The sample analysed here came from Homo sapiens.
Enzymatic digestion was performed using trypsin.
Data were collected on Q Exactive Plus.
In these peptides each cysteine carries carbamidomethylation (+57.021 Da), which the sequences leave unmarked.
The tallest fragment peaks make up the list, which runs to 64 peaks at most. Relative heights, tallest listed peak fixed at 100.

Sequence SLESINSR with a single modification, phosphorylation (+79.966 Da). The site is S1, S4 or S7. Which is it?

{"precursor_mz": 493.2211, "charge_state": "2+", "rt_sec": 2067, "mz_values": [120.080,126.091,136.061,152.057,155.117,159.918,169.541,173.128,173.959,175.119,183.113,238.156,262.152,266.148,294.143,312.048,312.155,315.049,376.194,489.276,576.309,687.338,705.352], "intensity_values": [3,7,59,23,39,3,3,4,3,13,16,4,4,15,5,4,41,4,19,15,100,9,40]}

Modification site S1, peptide S(+79.97)LESINSR. y5 at 576.309 and y6 at 705.352: consistent with S1, not with S4. ion(s): y3 at 376.194, y5 at 576.309 and y6 at 705.352 | fits: S1 | does not fit: S7.

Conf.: 99%
Ion assignments: 175.119 (y1), 183.113 (b2-H3PO4), 262.152 (y2), 312.155 (b3-H3PO4), 376.194 (y3), 489.276 (y4), 576.309 (y5), 687.338 (y6-H2O), 705.352 (y6)